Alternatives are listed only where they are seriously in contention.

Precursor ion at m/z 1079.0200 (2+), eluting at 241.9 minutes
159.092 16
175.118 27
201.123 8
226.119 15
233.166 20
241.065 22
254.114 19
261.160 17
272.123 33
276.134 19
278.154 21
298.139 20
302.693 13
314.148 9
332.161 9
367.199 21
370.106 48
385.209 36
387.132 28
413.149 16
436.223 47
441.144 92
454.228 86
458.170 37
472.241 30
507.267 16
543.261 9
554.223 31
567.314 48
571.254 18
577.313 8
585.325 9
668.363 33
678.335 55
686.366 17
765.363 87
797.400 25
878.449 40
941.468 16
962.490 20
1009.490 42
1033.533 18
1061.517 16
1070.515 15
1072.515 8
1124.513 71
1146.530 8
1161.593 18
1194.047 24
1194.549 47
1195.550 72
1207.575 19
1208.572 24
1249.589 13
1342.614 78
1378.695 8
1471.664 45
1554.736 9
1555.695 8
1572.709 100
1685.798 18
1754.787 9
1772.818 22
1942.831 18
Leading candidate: [Acetyl]-AGTLSITEFADMLSGNAGGFR, near certain, 99%
Elemental formula: C93H145N25O32S | Calculated mass: 2156.0208 Da | Share of listed intensity explained: 62% | Bonds covered: 15 of 20 | Precursor neutral mass: 2156.025 Da
Interpreted peaks: 175.118 -> y1 | 201.123 -> internal-LS | 254.114 -> b3-H2O | 272.123 -> b3 | 367.199 -> b4-H2O | 385.209 -> b4 | 436.223 -> y4 | 454.228 -> b5-H2O | 472.241 -> b5 | 507.267 -> y5 | 567.314 -> b6-H2O | 585.325 -> b6 | 668.363 -> b7-H2O | 678.335 -> y7 | 686.366 -> b7 | 765.363 -> y8 | 797.400 -> b8-H2O | 878.449 -> y9 | 962.490 -> b9 | 1009.490 -> y10 | 1033.533 -> b10 | 1070.515 -> precursor-NH3²⁺ | 1124.513 -> y11 | 1195.550 -> y12 | 1342.614 -> y13 | 1471.664 -> y14 | 1555.695 -> y15-NH3 | 1572.709 -> y15 | 1685.798 -> y16 | 1772.818 -> y17

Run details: The sample was sourced from Homo sapiens. Sample conditions: strain: OVISE; material: cultured cells; genotype: ARID1A mutant with tet-inducible wild-type ARID1A; treatment: vehicle (DMSO); time: 96 h; medium: RPMI 1640 with 10% fetal calf serum. Proteolytic enzyme: trypsin. Spectra were acquired by HCD fragmentation.